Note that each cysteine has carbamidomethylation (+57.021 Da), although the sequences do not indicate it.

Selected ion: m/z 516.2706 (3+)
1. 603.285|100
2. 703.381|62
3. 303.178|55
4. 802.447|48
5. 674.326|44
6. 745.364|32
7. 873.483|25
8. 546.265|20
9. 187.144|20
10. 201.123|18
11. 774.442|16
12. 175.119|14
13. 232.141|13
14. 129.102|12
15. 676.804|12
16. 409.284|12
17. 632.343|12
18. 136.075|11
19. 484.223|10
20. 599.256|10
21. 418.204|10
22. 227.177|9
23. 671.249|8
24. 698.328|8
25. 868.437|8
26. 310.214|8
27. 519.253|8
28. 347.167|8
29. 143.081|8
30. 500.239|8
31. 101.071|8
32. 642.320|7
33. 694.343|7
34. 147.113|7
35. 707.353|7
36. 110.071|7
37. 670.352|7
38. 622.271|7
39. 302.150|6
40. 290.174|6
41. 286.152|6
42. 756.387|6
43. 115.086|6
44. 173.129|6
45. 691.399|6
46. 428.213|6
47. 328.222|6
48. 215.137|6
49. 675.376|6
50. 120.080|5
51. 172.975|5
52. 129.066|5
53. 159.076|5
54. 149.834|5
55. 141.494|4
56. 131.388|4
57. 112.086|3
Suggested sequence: KFQDLAVAAGGADQR (secure, 99%)
Modified residues: none
Calculated mass: 1545.7900 Da
Explained intensity: 61%
Backbone bonds with an ion: 10 of 14
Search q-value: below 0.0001
Organism: Toxoplasma gondii
Neutral mass: 1545.790 Da
Order taken from the database: K1-D4, G11-A12
Assigned peaks:
101.071 imm Q
112.086 imm R-17
115.086 int(AA-28)
120.080 imm F
129.066 int(AG)
143.081 int(AA)
175.119 y1
286.152 y2-17
302.150 y6(2+)
303.178 y2
418.204 y3
428.213 int(QDLA)
519.253 b4
546.265 y5
603.285 y6
632.343 b5
674.326 y7
703.381 b6
745.364 y8
802.447 b7
873.483 b8

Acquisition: Biological source: Toxoplasma gondii ME49. Conditions of this sample: strain: ME49; extract: in-gel tryptic digest. Peptides were produced with trypsin as the protease. MS used: Orbitrap Eclipse.